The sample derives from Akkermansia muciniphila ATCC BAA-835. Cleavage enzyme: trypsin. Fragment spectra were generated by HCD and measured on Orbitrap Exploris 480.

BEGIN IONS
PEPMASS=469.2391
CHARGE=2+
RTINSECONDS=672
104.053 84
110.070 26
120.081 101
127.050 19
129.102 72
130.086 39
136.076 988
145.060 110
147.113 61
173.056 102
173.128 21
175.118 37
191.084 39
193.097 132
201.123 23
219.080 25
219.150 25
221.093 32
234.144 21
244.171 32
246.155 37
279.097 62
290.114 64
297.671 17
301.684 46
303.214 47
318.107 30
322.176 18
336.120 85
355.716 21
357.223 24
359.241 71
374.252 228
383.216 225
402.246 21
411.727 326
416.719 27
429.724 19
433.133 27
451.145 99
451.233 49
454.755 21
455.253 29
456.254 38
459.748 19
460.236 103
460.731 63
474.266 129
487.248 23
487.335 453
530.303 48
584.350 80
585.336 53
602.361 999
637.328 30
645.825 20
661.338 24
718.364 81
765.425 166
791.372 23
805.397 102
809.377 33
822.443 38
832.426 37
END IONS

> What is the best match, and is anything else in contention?
DGYDLARK - 0.99

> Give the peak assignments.
- 147.113: y1
- 303.214: y2
- 374.252: y3
- 487.335: y4
- 244.171: y4²⁺
- 602.361: y5
- 301.684: y5²⁺
- 765.425: y6
- 383.216: y6²⁺
- 822.443: y7
- 411.727: y7²⁺
- 173.056: b2
- 336.120: b3
- 451.145: b4
- 791.372: b7
- 129.102: y1-H2O
- 130.086: y1-NH3
- 357.223: y3-NH3
- 584.350: y5-H2O
- 585.336: y5-NH3
- 318.107: b3-H2O
- 433.133: b4-H2O
- 145.060: a2
- 460.236: prec-H2O²⁺
- 460.731: prec-NH3²⁺
- 193.097: GY-CO internal
- 221.093: GY internal
- 279.097: YD internal
- 456.254: DLAR internal
- 136.076: imm. Y
Probably co-isolated: MSGMQVQR, 2+, precursor 468.72. Ions: y1 175.118, b2 219.080, y3 402.246, y4 530.303, y6 718.364, y7 805.397